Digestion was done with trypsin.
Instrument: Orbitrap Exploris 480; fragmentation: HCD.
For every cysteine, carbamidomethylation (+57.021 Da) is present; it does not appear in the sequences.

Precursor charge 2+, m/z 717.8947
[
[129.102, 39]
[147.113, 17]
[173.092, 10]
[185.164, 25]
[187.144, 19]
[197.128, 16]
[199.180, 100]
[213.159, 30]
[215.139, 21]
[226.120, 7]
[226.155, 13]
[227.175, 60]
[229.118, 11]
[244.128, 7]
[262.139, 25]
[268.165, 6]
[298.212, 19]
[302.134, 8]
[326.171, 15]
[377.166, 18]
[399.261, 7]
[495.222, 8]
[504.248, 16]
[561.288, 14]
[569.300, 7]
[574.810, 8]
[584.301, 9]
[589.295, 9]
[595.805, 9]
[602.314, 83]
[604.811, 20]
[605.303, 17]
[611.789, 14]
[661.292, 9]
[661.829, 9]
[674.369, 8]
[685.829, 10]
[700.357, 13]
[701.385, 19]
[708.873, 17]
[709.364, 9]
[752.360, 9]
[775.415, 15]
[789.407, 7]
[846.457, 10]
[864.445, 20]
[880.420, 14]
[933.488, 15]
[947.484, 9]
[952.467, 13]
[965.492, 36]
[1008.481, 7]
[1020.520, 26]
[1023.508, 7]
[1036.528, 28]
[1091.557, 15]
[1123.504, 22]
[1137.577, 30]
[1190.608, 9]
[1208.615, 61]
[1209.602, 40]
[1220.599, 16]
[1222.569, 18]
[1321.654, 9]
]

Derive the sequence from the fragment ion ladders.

The precursor is at m/z 717.8947, its charge is 2+, and its neutral mass is 1433.775 Da.

y series (read from the C-terminus; start 19.018, water plus a proton):
y1 147.113: +128.095 = K
y2 262.139: +115.026 = D
y3 377.166: +115.027 = tentatively D
y5 602.314: +225.148 = a gap consistent with K + P
y6 701.385: +99.071 = V
y7 864.445: +163.060 = Y
y8 965.492: +101.047 = T
y9 1036.528: +71.036 = A
y10 1137.577: +101.049 = T
y11 1208.615: +71.038 = A
From the last y ion to the whole peptide (MH+): 226.17 = tentatively L/I + L/I

From the N-terminus, the b series, with one proton (1.007) as its origin:
b2 227.175: +226.168 = tentatively L/I + L/I
b3 298.212: +71.037 = A
b4 399.261: +101.049 = T

The steps fix [226.168]ATATYV[225.148][115.027]DK, where a mass stands for residues that they leave open.

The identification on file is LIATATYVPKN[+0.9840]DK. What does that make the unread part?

- LI: calculated 226.168, observed 226.168
- PK: calculated 225.148, observed 225.148
- N[+0.9840]: calculated 115.027, observed 115.027
Its calculated mass is 1433.777 Da, and the precursor gives 1433.775.

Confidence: 99%
Peak assignments: 129.102: y1-18 | 147.113: y1 | 173.092: internal AT | 197.128: internal VP | 199.180: a2 | 226.155: internal PK | 227.175: b2 | 244.128: y2-18 | 262.139: y2 | 298.212: b3 | 377.166: y3 | 399.261: b4 | 584.301: y5-18 | 595.805: y11-18^2 | 602.314: y5 | 604.811: y11^2 | 701.385: y6 | 864.445: y7 | 947.484: y8-18 | 965.492: y8 | 1036.528: y9 | 1137.577: y10 | 1190.608: y11-18 | 1208.615: y11